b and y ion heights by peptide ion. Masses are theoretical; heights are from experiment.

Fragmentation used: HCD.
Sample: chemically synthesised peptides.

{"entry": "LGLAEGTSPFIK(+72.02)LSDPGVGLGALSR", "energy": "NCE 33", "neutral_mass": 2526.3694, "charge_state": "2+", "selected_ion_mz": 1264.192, "mz": [171.113,175.119,262.151,284.197,375.235,503.294,616.378,673.399,829.489,926.542,1041.560,1041.569,1128.601,1241.685,1441.801,1554.885,1799.006,1886.038], "relInt": [3,8,3,5,4,3,3,11,3,100,2,2,11,14,14,4,14,4], "annotation": ["b2","y1","y2","b3","y3","y5","y6","y7","y9","y10","b21^2+","y11","y12","y13","y14","y15","y17","y18"]}

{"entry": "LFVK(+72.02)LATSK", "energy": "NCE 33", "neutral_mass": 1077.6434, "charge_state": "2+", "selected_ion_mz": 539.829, "mz": [147.113,234.145,261.160,335.193,360.219,360.228,406.230,409.753,483.287,519.314,560.344,719.430,818.498,965.567], "relInt": [14,13,47,22,3,3,27,15,11,43,5,75,100,33], "annotation": ["y1","y2","b2","y3","y6^2+","b3","y4","y7^2+","y8^2+","y5","b4","y6","y7","y8"]}

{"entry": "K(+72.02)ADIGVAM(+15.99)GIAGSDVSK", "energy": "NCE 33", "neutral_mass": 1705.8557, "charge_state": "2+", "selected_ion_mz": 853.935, "mz": [147.113,234.145,272.160,333.213,387.187,448.240,500.271,535.272,557.293,558.292,592.294,656.361,663.331,727.398,776.415,833.436,874.434,931.455,980.472,1044.539,1051.509,1150.577,1207.599,1320.683,1435.710,1506.747], "relInt": [24,17,33,7,100,8,5,6,8,7,23,6,35,3,4,24,1,1,12,5,26,6,26,6,9,3], "annotation": ["y1","y2","b2","y3","b3","y4","b4","y5","b5","b11^2+","y6","b6","y7","b7","y8","y9","b8","b9","y10","b10","y11","y12","y13","y14","y15","y16"]}